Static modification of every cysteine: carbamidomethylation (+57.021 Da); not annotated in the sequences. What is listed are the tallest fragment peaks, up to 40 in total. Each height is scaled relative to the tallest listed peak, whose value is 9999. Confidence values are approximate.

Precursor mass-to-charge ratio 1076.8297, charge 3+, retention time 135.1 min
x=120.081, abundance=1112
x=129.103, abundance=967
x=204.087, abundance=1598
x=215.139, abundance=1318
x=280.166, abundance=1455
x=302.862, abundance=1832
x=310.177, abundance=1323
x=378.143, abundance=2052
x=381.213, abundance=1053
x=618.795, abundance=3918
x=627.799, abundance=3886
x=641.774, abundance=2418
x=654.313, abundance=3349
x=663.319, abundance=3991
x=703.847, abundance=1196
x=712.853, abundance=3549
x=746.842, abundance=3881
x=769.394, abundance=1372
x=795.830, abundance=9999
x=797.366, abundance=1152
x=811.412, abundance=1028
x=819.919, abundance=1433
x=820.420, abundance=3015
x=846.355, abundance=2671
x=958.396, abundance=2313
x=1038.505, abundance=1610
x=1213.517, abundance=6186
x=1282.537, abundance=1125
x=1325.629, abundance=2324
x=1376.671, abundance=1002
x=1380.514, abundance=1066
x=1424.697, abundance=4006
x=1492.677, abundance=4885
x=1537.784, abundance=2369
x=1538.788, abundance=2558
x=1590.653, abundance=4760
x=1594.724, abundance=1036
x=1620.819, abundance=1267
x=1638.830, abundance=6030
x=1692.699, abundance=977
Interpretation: RPEFFTFGGNTAVLTPLS[Phospho]PSASENCSAYK
Match confidence: 85%
PTMs: phosphorylation on S18
Calculated mass: 3227.4635 Da
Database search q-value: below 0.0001
Protein: Trafficking protein particle complex subunit 8 (TRAPPC8, Q9Y2L5)
Protein positions: 954-982
Stretches of unproven order: R1-T11, P16-L17, P19-A21, S22-S26, Y28-K29
Peak identities:
x=120.081, abundance=1112, id=Imm-F
x=129.103, abundance=967, id=y1-H2O
x=204.087, abundance=1598, id=unassigned
x=215.139, abundance=1318, id=internal-LT
x=280.166, abundance=1455, id=unassigned
x=302.862, abundance=1832, id=unassigned
x=310.177, abundance=1323, id=y2
x=378.143, abundance=2052, id=internal-PLS[Phospho]
x=381.213, abundance=1053, id=y3
x=618.795, abundance=3918, id=b11-H2O²⁺
x=627.799, abundance=3886, id=b11²⁺
x=641.774, abundance=2418, id=y12-H3PO4²⁺
x=654.313, abundance=3349, id=b12-H2O²⁺
x=663.319, abundance=3991, id=b12²⁺
x=703.847, abundance=1196, id=b13-H2O²⁺
x=712.853, abundance=3549, id=b13²⁺
x=746.842, abundance=3881, id=y14-H3PO4²⁺
x=769.394, abundance=1372, id=b14²⁺
x=795.830, abundance=9999, id=y14²⁺
x=797.366, abundance=1152, id=y15-H3PO4²⁺
x=811.412, abundance=1028, id=b15-NH3²⁺
x=819.919, abundance=1433, id=b15²⁺
x=820.420, abundance=3015, id=unassigned
x=846.355, abundance=2671, id=y15²⁺
x=958.396, abundance=2313, id=y8
x=1038.505, abundance=1610, id=unassigned
x=1213.517, abundance=6186, id=y11
x=1282.537, abundance=1125, id=y12-H3PO4
x=1325.629, abundance=2324, id=b12
x=1376.671, abundance=1002, id=unassigned
x=1380.514, abundance=1066, id=y12
x=1424.697, abundance=4006, id=b13
x=1492.677, abundance=4885, id=y14-H3PO4
x=1537.784, abundance=2369, id=b14
x=1538.788, abundance=2558, id=b14 isotope
x=1590.653, abundance=4760, id=y14
x=1594.724, abundance=1036, id=unassigned
x=1620.819, abundance=1267, id=b15-H2O
x=1638.830, abundance=6030, id=b15
x=1692.699, abundance=977, id=unassigned

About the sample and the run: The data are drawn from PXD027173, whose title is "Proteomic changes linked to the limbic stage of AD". Derived from Homo sapiens. The sample: material: brain tissue, entorhinal cortex; clinical group: Alzheimer's disease (Braak stage III-IV); extract: Fe(III)-IMAC phosphopeptide enrichment. Protease: trypsin. The spectra come from Q Exactive HF, and fragmentation was by HCD.